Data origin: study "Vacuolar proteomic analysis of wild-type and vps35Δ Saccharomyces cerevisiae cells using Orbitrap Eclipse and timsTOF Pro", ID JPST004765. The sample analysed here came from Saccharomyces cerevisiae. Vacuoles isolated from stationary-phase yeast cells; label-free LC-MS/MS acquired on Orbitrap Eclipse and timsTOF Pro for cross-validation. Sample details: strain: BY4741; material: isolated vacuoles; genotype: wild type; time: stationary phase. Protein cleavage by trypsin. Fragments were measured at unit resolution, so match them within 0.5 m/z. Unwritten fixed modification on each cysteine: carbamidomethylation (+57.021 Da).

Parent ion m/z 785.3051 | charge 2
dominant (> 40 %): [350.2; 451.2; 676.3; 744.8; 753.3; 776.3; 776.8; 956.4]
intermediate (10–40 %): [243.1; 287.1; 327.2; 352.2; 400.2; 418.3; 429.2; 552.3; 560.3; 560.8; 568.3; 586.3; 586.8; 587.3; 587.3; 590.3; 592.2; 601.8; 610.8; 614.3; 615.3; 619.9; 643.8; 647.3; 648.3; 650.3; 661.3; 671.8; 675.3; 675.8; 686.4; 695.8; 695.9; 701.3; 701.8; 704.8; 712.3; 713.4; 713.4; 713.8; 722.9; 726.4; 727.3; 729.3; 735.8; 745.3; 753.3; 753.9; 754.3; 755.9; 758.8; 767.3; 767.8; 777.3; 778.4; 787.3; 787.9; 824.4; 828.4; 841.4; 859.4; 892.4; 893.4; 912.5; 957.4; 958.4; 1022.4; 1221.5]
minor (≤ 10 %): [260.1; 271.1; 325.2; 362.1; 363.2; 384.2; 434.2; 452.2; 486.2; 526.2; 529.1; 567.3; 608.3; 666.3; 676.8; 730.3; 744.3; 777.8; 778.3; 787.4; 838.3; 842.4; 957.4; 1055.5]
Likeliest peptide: YGETYDEM(ox)M(ox)EAAK
Probability: 98%
Elemental formula: C65H96N14O27S2; Precursor mass error: -3.5 ppm; Backbone bonds with an ion: 7 of 12; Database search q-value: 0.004; Taxon: Saccharomyces cerevisiae; Neutral mass: 1568.596 Da; Residues the ladder does not order: Y1-G2, E10-K13
Fragment matches:
- 350.2: b3
- 400.2: y4-H2O
- 418.3: y4
- 451.2: b4
- 452.2: b4 iso1
- 560.3: y9^2
- 586.3: a5
- 610.8: y10^2
- 614.3: b5
- 615.3: b5 iso1
- 675.3: y11^2
- 712.3: y6
- 713.4: y6 iso1
- 729.3: b6
- 776.3: parent-H2O^2
- 841.4: y7
- 842.4: y7 iso1
- 956.4: y8
- 957.4: y8 iso1